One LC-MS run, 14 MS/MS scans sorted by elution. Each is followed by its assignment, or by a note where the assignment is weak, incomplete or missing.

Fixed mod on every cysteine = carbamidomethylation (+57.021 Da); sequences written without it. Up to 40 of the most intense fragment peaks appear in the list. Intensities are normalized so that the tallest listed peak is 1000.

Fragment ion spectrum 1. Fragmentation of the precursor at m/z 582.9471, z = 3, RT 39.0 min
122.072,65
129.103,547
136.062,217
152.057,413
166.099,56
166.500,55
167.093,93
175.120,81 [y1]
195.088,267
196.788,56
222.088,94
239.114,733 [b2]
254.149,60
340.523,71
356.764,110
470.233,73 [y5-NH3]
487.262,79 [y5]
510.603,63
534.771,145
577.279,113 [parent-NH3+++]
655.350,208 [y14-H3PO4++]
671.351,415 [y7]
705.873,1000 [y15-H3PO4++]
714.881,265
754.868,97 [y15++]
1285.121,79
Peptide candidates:
1. THTTALAGRS(+79.97)PSPASGR 80%
2. THTT(+79.97)ALAGRSPSPASGR 5%

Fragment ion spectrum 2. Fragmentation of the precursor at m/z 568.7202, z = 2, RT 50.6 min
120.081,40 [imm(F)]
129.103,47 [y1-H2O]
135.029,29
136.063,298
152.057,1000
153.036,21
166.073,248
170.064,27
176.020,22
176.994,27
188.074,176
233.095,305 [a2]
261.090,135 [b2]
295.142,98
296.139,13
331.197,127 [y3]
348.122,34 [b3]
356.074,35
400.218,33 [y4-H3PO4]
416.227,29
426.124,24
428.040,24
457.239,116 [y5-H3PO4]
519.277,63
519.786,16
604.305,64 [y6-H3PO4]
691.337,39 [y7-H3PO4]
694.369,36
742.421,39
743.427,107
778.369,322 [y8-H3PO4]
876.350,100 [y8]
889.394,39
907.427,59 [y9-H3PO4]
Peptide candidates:
1. MESSFGS(+79.97)PSK 98%
Formula: C44H70N11O20PS | Backbone bonds with an ion: 3 of 9

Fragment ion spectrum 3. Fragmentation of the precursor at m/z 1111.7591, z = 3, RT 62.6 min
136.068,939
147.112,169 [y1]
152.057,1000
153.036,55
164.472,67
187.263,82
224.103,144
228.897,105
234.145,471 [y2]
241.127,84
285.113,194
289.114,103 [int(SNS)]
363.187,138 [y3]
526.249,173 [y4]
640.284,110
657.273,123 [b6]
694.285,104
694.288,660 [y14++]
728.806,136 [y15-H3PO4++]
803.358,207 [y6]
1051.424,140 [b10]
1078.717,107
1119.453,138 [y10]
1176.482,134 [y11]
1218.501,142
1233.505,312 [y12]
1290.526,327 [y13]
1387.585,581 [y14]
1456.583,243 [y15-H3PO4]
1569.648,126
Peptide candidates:
1. GYNHGQGSYSYSNSYNS(+79.97)PGGGGGSDYNYESK 50%
2. GYNHGQGSYSYS(+79.97)NSYNSPGGGGGSDYNYESK 15%
3. GYNHGQGSYSYSNS(+79.97)YNSPGGGGGSDYNYESK 15%

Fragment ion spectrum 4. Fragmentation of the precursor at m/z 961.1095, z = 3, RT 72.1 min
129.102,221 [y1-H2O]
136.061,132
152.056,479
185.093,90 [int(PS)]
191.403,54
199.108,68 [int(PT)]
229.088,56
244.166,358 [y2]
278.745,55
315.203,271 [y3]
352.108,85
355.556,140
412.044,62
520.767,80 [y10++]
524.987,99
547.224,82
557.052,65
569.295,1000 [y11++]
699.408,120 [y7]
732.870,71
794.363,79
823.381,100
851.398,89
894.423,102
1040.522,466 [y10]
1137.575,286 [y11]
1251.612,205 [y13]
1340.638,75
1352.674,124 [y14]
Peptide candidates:
1. AGPEGTS(+79.97)PPTPTPSTATGGPPEDSPTVAPK 20%
2. AGPEGTSPPTPT(+79.97)PSTATGGPPEDSPTVAPK 15%
3. AGPEGTSPPT(+79.97)PTPSTATGGPPEDSPTVAPK 15%
4. AGPEGTSPPTPTPS(+79.97)TATGGPPEDSPTVAPK 5%

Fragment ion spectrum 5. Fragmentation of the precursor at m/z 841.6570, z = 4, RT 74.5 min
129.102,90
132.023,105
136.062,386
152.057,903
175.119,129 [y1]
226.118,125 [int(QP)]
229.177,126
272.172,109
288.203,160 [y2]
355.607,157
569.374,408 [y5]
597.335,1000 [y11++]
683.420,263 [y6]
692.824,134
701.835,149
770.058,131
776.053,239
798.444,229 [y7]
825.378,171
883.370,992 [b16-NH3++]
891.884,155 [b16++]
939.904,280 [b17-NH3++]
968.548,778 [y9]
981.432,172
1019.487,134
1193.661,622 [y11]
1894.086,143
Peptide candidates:
1. QRQPPGTQQSHSS(+79.97)PGEITSSPQGLDNPALLR 50%
2. QRQPPGTQQSHS(+79.97)SPGEITSSPQGLDNPALLR 15%
3. QRQPPGTQQS(+79.97)HSSPGEITSSPQGLDNPALLR 10%
4. QRQPPGT(+79.97)QQSHSSPGEITSSPQGLDNPALLR 5%

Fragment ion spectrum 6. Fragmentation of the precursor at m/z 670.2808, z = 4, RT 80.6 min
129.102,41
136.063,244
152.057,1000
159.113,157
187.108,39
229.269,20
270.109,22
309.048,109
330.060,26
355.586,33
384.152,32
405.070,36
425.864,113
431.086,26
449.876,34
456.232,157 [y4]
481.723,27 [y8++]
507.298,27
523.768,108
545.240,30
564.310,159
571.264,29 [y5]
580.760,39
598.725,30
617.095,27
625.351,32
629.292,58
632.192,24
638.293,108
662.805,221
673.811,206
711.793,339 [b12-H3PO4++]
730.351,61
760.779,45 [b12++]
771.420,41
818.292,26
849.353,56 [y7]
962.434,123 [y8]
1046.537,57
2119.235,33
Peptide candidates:
1. RDS(+79.97)FDDRGPS(+79.97)LNPVLDYDHGSR 60%

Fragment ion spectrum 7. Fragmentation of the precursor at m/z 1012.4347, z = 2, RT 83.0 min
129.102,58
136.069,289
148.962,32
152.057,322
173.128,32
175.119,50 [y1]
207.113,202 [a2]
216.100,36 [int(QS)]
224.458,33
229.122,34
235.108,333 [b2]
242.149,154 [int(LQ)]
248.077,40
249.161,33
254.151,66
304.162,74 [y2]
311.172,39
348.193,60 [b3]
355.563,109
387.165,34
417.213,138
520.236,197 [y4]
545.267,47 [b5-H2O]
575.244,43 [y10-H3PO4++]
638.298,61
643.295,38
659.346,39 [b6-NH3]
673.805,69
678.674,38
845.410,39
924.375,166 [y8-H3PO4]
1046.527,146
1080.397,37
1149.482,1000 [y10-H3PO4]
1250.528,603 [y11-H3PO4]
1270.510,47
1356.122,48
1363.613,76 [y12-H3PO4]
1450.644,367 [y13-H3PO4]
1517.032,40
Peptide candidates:
1. AYLQSITPQGYS(+79.97)DSEER 98%
Formula: C83H127N22O35P | Backbone bonds with an ion: 5 of 16

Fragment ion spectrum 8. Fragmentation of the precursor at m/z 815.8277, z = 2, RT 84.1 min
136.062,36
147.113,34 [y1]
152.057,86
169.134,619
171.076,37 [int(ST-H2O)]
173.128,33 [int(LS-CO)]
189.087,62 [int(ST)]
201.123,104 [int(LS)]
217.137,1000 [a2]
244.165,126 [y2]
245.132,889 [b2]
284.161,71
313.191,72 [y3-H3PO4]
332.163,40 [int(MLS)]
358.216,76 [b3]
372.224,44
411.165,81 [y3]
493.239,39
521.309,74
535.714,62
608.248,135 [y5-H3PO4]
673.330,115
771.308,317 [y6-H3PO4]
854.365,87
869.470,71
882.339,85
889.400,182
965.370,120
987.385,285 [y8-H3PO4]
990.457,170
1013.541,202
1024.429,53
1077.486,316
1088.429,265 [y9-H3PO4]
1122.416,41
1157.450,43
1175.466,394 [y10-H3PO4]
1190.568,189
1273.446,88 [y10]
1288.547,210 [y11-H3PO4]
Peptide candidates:
1. LMLSTSEYS(+79.97)QS(+79.97)PK 90%
2. LMLSTSEY(+79.97)SQS(+79.97)PK 5%
Formula: C63H105N15O29P2S | Backbone bonds with an ion: 5 of 12

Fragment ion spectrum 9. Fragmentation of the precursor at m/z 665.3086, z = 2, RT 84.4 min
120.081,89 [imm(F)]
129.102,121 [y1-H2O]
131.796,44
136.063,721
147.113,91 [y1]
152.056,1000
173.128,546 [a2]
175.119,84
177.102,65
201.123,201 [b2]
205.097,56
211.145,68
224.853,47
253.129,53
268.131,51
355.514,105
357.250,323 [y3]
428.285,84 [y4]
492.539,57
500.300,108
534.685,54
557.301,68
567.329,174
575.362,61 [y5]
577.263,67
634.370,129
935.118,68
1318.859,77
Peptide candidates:
1. SLES(+79.97)GSNFAPLK 70%
2. SLESGS(+79.97)NFAPLK 20%

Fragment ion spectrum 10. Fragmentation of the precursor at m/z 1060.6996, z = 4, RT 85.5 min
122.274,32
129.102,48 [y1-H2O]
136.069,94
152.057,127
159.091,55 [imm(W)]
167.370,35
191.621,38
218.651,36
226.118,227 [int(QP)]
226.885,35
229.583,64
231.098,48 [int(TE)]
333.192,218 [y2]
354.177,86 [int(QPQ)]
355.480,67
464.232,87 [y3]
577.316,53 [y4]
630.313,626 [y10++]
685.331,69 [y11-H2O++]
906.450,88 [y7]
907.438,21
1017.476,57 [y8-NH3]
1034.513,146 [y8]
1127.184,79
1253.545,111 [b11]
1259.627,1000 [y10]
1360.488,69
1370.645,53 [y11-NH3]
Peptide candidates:
1. YGTELNQGDM(+15.99)KPPS(+79.97)YDSDEGNETEVQPQQNSQLMWK 20%
2. YGTELNQGDM(+15.99)KPPSYDS(+79.97)DEGNETEVQPQQNSQLMWK 20%
3. YGTELNQGDM(+15.99)KPPSYDSDEGNET(+79.97)EVQPQQNSQLMWK 10%

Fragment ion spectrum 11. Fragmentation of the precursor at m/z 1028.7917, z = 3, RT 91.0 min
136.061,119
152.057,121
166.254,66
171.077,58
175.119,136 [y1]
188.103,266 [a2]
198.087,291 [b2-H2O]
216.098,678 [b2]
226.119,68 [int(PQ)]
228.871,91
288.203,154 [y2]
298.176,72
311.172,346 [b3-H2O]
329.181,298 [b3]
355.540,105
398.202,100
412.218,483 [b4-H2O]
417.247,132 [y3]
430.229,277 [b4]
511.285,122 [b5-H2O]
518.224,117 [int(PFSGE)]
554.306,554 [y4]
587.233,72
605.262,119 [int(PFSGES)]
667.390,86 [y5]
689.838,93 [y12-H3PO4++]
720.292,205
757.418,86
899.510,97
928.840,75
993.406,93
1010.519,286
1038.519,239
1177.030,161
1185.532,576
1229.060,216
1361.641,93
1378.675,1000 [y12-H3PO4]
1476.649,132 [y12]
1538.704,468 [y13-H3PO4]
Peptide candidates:
1. NTITVSPFSGESDICPQDSS(+79.97)TNIHELR 40%
2. NTITVSPFSGESDICPQDS(+79.97)STNIHELR 30%
3. NTITVSPFSGESDICPQDSST(+79.97)NIHELR 20%

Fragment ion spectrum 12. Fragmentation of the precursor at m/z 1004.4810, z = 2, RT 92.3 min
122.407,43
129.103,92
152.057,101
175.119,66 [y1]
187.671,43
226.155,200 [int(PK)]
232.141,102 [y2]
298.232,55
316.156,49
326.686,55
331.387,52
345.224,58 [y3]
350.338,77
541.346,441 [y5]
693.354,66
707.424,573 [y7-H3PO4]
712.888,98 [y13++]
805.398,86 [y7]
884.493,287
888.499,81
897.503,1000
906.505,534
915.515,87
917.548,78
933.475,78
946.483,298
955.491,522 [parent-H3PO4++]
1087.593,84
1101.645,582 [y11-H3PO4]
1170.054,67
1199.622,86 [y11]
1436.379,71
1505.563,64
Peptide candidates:
1. DLSTS(+79.97)PKPSPIPS(+79.97)PVLGR 60%
2. DLST(+79.97)SPKPSPIPS(+79.97)PVLGR 25%
3. DLS(+79.97)TSPKPSPIPS(+79.97)PVLGR 15%

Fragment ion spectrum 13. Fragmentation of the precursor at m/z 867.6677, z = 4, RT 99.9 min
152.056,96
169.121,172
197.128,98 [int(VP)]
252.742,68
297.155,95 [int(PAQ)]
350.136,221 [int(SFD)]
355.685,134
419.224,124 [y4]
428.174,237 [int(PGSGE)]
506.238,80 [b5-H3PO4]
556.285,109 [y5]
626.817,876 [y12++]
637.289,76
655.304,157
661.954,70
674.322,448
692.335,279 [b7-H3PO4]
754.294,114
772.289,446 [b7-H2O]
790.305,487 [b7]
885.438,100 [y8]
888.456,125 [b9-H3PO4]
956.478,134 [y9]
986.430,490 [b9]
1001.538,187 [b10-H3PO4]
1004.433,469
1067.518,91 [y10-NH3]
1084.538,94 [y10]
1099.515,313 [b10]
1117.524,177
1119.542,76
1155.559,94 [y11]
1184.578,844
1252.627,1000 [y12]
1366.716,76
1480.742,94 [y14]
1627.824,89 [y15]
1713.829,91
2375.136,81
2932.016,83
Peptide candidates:
1. S(+79.97)HGLESVPVLPGSGEAGVSFDLPAQADTLHSANK 85%
Formula: C147H232N41O54P | Backbone bonds with an ion: 12 of 33 | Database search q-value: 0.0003

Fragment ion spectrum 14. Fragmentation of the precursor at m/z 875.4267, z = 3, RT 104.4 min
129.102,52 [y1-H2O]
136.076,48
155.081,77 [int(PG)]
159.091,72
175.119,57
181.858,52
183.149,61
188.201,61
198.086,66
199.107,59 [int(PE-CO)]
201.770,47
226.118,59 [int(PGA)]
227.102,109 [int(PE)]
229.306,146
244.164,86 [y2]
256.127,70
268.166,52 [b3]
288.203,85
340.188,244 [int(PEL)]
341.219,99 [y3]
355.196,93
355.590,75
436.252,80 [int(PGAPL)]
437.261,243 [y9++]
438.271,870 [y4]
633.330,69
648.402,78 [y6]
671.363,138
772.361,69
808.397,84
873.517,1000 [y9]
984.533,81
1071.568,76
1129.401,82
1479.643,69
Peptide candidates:
1. GIPLAT(+79.97)GDTS(+79.97)PEPELLPGAPLPPPK 45%
2. GIPLATGDT(+79.97)S(+79.97)PEPELLPGAPLPPPK 35%
3. GIPLAT(+79.97)GDT(+79.97)SPEPELLPGAPLPPPK 5%

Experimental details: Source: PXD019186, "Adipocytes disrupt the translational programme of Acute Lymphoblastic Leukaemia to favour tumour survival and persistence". The sample is from Homo sapiens. Conditions of this sample: strain: Nalm-6; material: leukaemia cells isolated from co-culture; health: acute lymphoblastic leukaemia; medium: RPMI 1640 with 10% FBS; extract: phosphopeptides (TiO2 enrichment). Protease used: trypsin. For these measurements the instrument was Q Exactive.